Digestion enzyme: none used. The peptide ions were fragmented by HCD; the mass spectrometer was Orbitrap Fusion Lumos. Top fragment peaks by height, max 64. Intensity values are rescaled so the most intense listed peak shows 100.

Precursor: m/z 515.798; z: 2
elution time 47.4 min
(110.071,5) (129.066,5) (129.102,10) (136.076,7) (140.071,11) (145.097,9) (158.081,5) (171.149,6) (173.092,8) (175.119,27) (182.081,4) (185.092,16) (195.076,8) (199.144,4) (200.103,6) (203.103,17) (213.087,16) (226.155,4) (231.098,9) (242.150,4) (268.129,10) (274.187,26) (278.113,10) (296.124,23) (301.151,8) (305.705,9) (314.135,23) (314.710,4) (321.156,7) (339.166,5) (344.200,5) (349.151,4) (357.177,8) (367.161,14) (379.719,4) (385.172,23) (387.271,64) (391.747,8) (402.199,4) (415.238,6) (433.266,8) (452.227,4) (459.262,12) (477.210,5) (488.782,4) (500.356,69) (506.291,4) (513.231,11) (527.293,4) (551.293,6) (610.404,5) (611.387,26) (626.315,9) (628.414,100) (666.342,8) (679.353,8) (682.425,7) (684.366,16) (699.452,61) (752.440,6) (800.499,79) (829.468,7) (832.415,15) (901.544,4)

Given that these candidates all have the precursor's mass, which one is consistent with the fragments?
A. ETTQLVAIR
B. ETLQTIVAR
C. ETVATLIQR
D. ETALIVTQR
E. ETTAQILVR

Answer: E
Per candidate, the matched b and y ions number 5 for A, 4 for B, 4 for C, 4 for D and 10 for E.

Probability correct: 99%
Peak assignments:
internal TA-CO	145.097
internal TA	173.092
y1	175.119
internal AQ	200.103
a2	203.103
b2-H2O	213.087
b2	231.098
internal QI	242.150
y2	274.187
internal TAQ	301.151
b3-H2O	314.135
y5^2	314.710
b4-H2O	385.172
y3	387.271
y7-H2O^2	391.747
internal TTAQ	402.199
y4	500.356
b5-H2O	513.231
y5-NH3	611.387
b6-H2O	626.315
y5	628.414
y6-NH3	682.425
y6	699.452
y7	800.499
y8	901.544